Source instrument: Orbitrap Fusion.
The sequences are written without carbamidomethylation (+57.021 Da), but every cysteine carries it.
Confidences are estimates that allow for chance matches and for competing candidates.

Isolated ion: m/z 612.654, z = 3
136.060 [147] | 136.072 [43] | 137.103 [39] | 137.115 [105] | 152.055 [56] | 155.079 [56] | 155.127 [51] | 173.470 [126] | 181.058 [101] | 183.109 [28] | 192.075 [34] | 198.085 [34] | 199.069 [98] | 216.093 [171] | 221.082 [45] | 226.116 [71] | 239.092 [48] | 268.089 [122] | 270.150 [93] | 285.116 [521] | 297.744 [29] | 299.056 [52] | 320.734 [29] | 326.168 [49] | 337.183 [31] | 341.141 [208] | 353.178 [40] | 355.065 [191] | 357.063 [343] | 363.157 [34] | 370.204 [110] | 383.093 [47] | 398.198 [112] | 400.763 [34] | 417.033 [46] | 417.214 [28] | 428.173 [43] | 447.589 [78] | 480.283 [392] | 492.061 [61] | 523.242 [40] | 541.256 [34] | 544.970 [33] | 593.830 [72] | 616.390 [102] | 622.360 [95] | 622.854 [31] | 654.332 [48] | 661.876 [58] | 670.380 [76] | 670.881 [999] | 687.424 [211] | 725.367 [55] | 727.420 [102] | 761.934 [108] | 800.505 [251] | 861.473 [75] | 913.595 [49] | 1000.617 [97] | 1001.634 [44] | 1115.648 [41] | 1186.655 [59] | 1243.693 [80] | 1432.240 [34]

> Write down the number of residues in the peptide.
Its length is 17 residues.

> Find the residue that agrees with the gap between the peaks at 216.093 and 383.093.
Gap 167.000: serine (S) with phosphorylation, residue mass 166.998.

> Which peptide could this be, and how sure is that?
{"SQS[Phospho]LPGADSLLAK[Label:13C(6)15N(2)]PIDK[Label:13C(6)15N(2)]": "99%"}

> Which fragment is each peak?
* 137.115 = y1-18
* 155.079 = int PG
* 155.127 = y1
* 183.109 = y3-18^2
* 198.085 = b2-18
* 199.069 = b2-17
* 216.093 = b2
* 226.116 = int PGA
* 270.150 = y2
* 285.116 = b3-98
* 326.168 = int PID
* 341.141 = int PGAD
* 383.093 = b3
* 398.198 = b4-98
* 400.763 = y7^2
* 428.173 = int PGADS
* 480.283 = y4
* 541.256 = int PGADSL
* 593.830 = y11^2
* 616.390 = y5
* 622.360 = y12^2
* 622.854 = y12^2 iso1
* 661.876 = y13-18^2
* 670.881 = y13^2
* 687.424 = y6
* 727.420 = y14^2
* 761.934 = y15-98^2
* 800.505 = y7
* 913.595 = y8
* 1000.617 = y9
* 1001.634 = y9 iso1
* 1115.648 = y10
* 1186.655 = y11
* 1243.693 = y12

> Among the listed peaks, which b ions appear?
b2 and b3.

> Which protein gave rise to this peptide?
Transformation/transcription domain-associated protein (TRRAP, Q9Y4A5), residues 2075 to 2091.

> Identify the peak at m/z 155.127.
m/z 155.127 is due to y1, that is, the last residue (K), charge 1+.

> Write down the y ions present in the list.
y1, y2, y4, y5, y6, y7, y8, y9, y10, y11, y12, y13 and y14.